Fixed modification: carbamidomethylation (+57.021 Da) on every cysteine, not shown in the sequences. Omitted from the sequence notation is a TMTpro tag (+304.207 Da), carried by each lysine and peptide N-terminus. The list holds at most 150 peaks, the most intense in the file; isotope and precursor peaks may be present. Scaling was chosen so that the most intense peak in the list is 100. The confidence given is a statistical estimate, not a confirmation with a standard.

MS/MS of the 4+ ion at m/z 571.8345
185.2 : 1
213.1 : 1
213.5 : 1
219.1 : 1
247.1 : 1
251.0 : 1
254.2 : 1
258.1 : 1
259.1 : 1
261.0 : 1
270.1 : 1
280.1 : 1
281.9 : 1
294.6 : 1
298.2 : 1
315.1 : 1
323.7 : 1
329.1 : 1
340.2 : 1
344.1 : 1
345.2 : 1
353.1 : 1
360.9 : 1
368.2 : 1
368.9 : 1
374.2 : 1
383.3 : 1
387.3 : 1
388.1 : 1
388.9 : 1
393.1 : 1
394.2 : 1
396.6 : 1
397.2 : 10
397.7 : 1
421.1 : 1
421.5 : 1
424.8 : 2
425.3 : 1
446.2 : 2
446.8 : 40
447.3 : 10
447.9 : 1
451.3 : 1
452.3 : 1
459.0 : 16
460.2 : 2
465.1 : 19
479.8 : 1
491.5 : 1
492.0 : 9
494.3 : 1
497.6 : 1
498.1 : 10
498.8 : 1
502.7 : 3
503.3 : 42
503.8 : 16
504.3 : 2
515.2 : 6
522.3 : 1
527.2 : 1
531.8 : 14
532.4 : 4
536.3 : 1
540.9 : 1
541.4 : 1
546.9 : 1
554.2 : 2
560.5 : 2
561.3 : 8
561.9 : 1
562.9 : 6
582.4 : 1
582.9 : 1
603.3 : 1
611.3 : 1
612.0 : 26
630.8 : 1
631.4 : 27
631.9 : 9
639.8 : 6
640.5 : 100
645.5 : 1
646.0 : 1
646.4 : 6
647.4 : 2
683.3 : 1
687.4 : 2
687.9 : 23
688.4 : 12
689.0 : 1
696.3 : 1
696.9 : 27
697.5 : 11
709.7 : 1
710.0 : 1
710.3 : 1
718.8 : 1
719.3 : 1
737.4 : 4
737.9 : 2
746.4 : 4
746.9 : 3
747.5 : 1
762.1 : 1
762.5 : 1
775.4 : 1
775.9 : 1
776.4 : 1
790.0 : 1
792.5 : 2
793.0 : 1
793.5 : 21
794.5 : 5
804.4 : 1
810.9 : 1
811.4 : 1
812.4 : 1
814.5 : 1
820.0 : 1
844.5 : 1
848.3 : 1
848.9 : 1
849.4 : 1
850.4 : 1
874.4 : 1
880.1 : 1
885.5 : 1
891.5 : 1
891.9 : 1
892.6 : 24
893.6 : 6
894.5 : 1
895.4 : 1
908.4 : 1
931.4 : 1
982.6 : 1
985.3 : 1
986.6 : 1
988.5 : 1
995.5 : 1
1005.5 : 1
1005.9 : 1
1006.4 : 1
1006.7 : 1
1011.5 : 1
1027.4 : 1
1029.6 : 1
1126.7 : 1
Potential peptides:
1. LDLFVIGTDSALFHK (0.99)
Mods: only the fixed ones; Mass error: -1.5 ppm; Protein: Putative sialidase (KY5_7050c, A0A291QKH3); Protein positions: 531-545; Organism: Streptomyces formicae; Observed mass: 2283.309 Da; Order not fixed by the main ion series: L1-L3, S10-A11, L12-K15
What each peak is: 397.2 is b_4++ | 424.8 is y_4++ | 446.8 is b_5++ | 459.0 is y_10-H2O+++ | 465.1 is y_10+++ | 498.1 is y_11+++ | 503.3 is b_6++ | 515.2 is b_2-H2O | 531.8 is b_7++ | 561.3 is y_7++ | 612.0 is y_8++ | 639.8 is b_9++ | 640.5 is y_9++ | 646.4 is b_3 | 647.4 is b_3 13C | 687.9 is y_10-H2O++ | 696.9 is y_10++ | 737.4 is y_11-H2O++ | 746.4 is y_11++ | 793.5 is b_4 | 794.5 is b_4 13C | 892.6 is b_5 | 893.6 is b_5 13C

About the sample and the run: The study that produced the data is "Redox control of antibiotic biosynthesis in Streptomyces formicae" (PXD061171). Sample from Streptomyces formicae. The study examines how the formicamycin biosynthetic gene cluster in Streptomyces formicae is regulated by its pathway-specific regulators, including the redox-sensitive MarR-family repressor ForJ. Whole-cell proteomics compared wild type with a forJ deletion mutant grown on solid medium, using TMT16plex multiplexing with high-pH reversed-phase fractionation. Proteins were proteolysed with trypsin. Instrument: Orbitrap Eclipse, CID. Fragment tolerance: 0.5 m/z.